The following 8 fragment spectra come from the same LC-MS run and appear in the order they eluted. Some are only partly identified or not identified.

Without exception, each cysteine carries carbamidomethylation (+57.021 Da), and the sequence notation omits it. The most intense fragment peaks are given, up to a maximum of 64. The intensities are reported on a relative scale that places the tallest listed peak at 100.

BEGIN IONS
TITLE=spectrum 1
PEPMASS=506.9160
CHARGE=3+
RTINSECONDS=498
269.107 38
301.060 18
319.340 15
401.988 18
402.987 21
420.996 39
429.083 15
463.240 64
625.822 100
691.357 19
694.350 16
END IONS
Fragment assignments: y11 2+ 625.822, y12 3+ 463.240, b2 269.107, y12 2+ 694.350
Possible identities:
- MHHRPNELSGGQR - tentative, 60%

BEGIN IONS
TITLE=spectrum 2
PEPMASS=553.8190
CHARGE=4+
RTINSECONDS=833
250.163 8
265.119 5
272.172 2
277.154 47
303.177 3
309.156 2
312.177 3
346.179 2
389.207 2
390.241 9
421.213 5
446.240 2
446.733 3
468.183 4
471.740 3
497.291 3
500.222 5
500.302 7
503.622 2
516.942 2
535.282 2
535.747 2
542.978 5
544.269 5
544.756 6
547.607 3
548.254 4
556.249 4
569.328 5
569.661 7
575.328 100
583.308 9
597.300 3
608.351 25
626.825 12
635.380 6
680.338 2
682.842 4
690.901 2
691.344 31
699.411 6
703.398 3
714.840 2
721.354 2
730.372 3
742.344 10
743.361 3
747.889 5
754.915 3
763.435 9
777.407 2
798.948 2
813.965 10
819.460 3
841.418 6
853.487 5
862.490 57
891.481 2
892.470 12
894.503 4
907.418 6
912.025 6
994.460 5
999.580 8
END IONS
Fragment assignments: y16 3+ 575.328, y16 2+ 862.490, b2 277.154, y17 3+ 608.351, y15 2+ 813.965, y14 2+ 763.435, b3 390.241, y9 999.580, y17 2+ 912.025, y12 2+ 635.380, y13 2+ 699.411, y16-H2O 2+ 853.487, y15 3+ 542.978, int. PTQQAA 597.300, y6 703.398, y13-NH3 2+ 690.901
Possible identities:
- IYIVPTQQAAKPAKKPETTK - good, 90%

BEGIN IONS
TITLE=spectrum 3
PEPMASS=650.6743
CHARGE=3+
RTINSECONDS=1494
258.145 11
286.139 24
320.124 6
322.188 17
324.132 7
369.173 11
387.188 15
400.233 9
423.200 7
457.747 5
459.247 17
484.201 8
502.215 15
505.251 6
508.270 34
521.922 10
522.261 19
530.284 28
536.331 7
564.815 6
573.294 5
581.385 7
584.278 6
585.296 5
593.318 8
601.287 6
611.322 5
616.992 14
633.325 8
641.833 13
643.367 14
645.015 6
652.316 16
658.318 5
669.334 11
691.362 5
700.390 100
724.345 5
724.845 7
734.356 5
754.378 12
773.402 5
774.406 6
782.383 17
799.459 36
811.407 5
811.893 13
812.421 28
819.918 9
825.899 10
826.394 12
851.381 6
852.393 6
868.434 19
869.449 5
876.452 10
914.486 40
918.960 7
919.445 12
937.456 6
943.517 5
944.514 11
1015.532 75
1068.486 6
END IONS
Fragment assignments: y16 3+ 616.992, y8 919.445, y15 2+ 876.452, y14 2+ 819.918, y12 2+ 691.362, y14-NH3 2+ 811.407
Possible identities:
- TPLEQILVHTGQHYDAK - fair, 75%
- GGFFNQSLKTTRAHMVR - speculative, 5%
Probably mixed in: DGITDVGLAHFR, 2+, precursor 650.84. Ions: b3 286.139, y2 322.188, b4 387.188, y3 459.247, b5 502.215, y4 530.284, b6 601.287, y5 643.367, y6 700.390, y7 799.459, y8 914.486, y9 1015.532

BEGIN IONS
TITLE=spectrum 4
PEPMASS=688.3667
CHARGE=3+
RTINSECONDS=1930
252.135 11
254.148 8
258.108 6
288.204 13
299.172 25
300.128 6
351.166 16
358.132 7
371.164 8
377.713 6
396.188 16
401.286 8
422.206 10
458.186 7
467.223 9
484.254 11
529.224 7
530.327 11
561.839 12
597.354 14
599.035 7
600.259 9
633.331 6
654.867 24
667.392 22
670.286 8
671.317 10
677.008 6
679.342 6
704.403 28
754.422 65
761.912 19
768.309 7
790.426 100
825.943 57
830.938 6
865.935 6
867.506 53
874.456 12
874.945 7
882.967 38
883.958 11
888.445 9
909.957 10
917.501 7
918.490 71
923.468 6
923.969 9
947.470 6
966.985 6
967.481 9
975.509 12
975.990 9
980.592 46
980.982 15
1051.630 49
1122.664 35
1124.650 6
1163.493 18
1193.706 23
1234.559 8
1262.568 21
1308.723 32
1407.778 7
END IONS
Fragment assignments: y15 2+ 790.426, y18 2+ 918.490, y6 754.422, y16 2+ 825.943, y7 867.506, y9 1051.630, y8 980.592, y17 2+ 882.967, y10 1122.664, y12 1308.723, y13 2+ 704.403, b3 299.172, y12 2+ 654.867, y11 1193.706, y5 667.392, y14 2+ 761.912, b4-NH3 396.188, y11 2+ 597.354, y2 288.204, y10 2+ 561.839, y19 2+ 975.509, y17-NH3 2+ 874.456, b5 484.254, y4 530.327, y18-NH3 2+ 909.957, b5-NH3 467.223, b18 2+ 888.445, y19-NH3 2+ isotope 967.481, y3 401.286, y13 1407.778, int. NAN 300.128, int. DAA 258.108, y6 2+ 377.713, y19-NH3 2+ 966.985
Possible identities:
- LNANAGDVDAAALLSHELIR - firm, 99%

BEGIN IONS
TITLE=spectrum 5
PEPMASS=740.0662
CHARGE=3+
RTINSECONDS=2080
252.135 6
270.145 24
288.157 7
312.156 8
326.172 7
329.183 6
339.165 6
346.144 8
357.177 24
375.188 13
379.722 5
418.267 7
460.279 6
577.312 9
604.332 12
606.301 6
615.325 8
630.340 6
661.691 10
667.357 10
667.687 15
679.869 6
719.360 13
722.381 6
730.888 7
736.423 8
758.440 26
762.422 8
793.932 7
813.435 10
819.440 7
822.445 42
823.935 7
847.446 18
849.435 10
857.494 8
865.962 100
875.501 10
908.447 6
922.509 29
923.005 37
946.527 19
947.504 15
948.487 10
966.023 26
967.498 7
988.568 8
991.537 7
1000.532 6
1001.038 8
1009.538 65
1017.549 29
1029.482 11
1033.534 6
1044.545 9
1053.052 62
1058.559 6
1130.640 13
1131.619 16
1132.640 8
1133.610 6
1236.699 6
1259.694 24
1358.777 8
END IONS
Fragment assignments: y17 2+ 865.962, y20 2+ 1009.538, y21 2+ 1053.052, y16 2+ 822.445, y18 2+ isotope 923.005, y18 2+ 922.509, y10 1017.549, y19 2+ 966.023, y12 1259.694, b4-H2O 357.177, b3-H2O 270.145, y9 946.527, y8 847.446, y11 1130.640, y7 719.360, b4 375.188, y6 604.332, y16-H2O 2+ 813.435, y21-NH3 2+ 1044.545, y13 1358.777, y20-NH3 2+ 1001.038, y14 2+ 736.423, b3 288.157, y4 418.267, y15 2+ 793.932, y10-NH3 1000.532, y13 2+ 679.869, y12 2+ 630.340
Possible identities:
- ISSSLSGDLVELAVKDGEAVTK - firm, 99%

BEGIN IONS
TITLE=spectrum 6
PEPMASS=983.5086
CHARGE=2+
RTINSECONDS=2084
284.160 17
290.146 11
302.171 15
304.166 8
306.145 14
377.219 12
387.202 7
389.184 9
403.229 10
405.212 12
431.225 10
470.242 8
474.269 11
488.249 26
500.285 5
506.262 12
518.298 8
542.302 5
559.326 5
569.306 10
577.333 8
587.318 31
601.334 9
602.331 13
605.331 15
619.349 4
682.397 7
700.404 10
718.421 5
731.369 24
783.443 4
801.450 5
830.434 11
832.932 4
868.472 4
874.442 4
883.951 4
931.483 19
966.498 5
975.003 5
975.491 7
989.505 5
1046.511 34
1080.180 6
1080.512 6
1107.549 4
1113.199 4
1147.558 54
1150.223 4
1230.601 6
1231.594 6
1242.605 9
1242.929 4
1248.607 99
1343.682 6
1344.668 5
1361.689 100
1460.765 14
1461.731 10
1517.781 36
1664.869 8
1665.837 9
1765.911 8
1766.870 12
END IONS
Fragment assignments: y12 1361.689, y11 1248.607, y10 1147.558, y14 1517.781, y9 1046.511, b6-H2O 587.318, b5-H2O 488.249, y6 731.369, y8 931.483, b3-H2O 284.160, b6 605.331, b3 302.171, y13 1460.765, int. TFG 306.145, y5 602.331, b5 506.262, int. VTFG 405.212, y4 474.269, y2 290.146, y7 830.434, y3 403.229, b4-H2O 431.225, b7-H2O 700.404, a6 577.333, y15 1664.869, int. FGV 304.166, y16 1765.911, y12-H2O 1343.682, y11-NH3 1231.594, y11-H2O 1230.601, p-NH3 2+ 975.003, b7 718.421, y12-NH3 1344.668, b8-H2O 801.450, y15 2+ 832.932, y16-H2O 2+ 874.442
Possible identities:
- TVTFGVLTTDTVEQAIDR - firm, 99%

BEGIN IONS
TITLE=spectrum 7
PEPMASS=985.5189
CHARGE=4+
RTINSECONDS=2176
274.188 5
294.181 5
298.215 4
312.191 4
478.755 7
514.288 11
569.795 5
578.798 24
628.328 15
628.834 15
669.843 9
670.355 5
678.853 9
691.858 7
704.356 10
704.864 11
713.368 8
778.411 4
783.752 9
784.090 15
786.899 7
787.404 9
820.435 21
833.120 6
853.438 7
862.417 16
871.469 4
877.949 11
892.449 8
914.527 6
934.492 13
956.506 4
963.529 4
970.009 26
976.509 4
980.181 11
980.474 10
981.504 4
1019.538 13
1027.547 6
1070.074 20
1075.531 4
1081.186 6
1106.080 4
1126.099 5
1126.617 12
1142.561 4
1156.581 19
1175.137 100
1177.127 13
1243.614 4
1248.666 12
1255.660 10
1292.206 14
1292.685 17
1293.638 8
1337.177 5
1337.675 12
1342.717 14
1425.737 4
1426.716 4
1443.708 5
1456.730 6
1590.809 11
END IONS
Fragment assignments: y22 2+ 1175.137, y18 2+ 970.009, b11 2+ 578.798, y15 2+ 820.435, y20 2+ 1070.074, b11 1156.581, y8 862.417, b12 2+ isotope 628.834, y22 3+ isotope 784.090, b12 2+ 628.328, y24 2+ 1292.206, y25 2+ 1342.717, y17 2+ 934.492, y19 2+ 1019.538, y23 2+ 1248.666, y21 2+ 1126.617, y16 2+ 877.949, b15 1590.809, b12 1255.660, b13 2+ 678.853, y22 3+ 783.752, b15-NH3 2+ 787.404, b13-H2O 2+ 669.843, b17-NH3 2+ 892.449, b14-H2O 2+ 713.368, b15-H2O 2+ 786.899, y13 2+ 691.858, b9 2+ 478.755, b10 1027.547, b11-H2O 2+ 569.795, y2 274.188, int. PIT-H2O 294.181, b14 1443.708, int. PIT 312.191, b14-NH3 1426.716, b9 956.506, b14-H2O 1425.737, b3 298.215
Possible identities:
- ALIKNEGTEAEVTSFPITVALDTRPPNVLPGMSSEVR - firm, 99%

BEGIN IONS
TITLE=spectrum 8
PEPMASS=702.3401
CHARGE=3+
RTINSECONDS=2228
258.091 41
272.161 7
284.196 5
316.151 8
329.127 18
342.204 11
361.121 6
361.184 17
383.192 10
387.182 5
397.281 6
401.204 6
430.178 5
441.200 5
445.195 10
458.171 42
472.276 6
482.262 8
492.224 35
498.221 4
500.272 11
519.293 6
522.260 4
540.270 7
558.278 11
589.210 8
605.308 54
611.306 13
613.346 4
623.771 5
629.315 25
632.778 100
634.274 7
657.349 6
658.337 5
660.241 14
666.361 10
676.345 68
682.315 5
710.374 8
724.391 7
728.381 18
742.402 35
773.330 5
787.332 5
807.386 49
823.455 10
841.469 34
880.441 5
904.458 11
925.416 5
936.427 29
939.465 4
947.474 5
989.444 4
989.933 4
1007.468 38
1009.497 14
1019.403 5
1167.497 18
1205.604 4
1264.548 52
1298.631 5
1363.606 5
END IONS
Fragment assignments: y11 2+ 632.778, y6 676.345, y5 605.308, y11 1264.548, y7 807.386, int. PCAE 458.171, int. PC 258.091, y9 1007.468, b7 742.402, y4 492.224, b8 841.469, y8 936.427, b6 629.315, y10 1167.497, int. PCA 329.127, y3 361.184, b6-H2O 611.306, b5 500.272, int. VEL 342.204, b8-H2O 823.455, int. SEVE 445.195, b4-H2O 383.192, int. PCAEM 589.210, int. SEV 316.151, b5-H2O 482.262, b7-H2O 724.391, b3 272.161, b4 401.204, a5 472.276, int. CAE 361.121, y12 2+ 682.315, b12 1298.631, y6-H2O 658.337, y12 1363.606, y11-H2O 2+ 623.771
Possible identities:
- ALSEVELVPCAEMALMDAR - firm, 99%

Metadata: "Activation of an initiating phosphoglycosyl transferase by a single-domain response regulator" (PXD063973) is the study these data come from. Species of origin: Myxococcus xanthus DK 1622. Recorded for this sample: strain: DK1622 background; material: cells. The enzyme used for digestion was trypsin. Mass spectrometer Orbitrap Exploris 480, fragmentation HCD.